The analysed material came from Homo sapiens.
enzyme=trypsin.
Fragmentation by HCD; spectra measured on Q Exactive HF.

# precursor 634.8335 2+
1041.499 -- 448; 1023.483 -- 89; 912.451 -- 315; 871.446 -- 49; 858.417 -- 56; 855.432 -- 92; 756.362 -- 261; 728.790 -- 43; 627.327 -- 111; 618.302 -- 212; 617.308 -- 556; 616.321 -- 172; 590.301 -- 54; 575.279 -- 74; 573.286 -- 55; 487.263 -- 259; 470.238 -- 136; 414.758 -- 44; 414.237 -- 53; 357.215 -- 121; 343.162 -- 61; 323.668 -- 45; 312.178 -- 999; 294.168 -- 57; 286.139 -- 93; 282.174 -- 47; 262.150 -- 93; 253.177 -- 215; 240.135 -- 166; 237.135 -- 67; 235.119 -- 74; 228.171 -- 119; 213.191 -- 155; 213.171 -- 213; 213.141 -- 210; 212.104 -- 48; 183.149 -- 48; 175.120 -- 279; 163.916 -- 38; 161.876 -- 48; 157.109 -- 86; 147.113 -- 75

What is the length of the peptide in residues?
It contains 11 residues.

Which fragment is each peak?
y1 (175.120); y2 (312.178); y5 (627.327); y6 (756.362); y7 (855.432); y8 (912.451); y9 (1041.499); b2 (228.171); b3 (357.215); b4 (414.237); y1-H2O (157.109); y2-H2O (294.168); y9-H2O (1023.483); b9-H2O++ (470.238); EGV internal (286.139)

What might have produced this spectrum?
VKEGVEVTDHR
Certainty: 0.99
Alternative assignments: none